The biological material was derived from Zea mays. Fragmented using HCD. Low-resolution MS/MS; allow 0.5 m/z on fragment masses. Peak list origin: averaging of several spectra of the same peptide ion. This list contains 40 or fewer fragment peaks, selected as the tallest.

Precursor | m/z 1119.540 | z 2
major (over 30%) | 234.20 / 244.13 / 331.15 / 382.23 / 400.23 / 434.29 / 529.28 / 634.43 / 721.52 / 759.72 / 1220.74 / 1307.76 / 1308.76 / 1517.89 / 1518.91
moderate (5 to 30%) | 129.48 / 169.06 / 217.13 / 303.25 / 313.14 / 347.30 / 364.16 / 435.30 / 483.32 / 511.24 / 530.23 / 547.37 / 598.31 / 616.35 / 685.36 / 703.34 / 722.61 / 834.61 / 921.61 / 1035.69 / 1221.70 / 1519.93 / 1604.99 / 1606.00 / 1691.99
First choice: [Acetyl]-SGGSSESSPLSGQNSLSSLSISK, probability 0.99
Chemical formula: C90H152N26O40
Share of listed intensity explained: 86%
Order not shown by the fragments: S1-G3, S5-E6, P9-L10, G12-Q13, S18-L19, S22-K23
Explained peaks:
234.20 → y2
347.30 → y3
434.29 → y4
634.43 → y6
721.52 → y7
834.61 → y8
921.61 → y9
1035.69 → y10
1220.74 → y12
1307.76 → y13
1517.89 → y15
759.72 → y15++
1604.99 → y16
1691.99 → y17
244.13 → b3
331.15 → b4
217.13 → y2-NH3
169.06 → b2-H2O
313.14 → b4-H2O
400.23 → b5-H2O
529.28 → b6-H2O
616.35 → b7-H2O
703.34 → b8-H2O
303.25 → a4
547.37 → b6 or y5
435.30 → y4 iso1
530.23 → b6-H2O iso1
722.61 → y7 iso1
1221.70 → y12 iso1
1308.76 → y13 iso1
1518.91 → y15 iso1
1606.00 → y16 iso1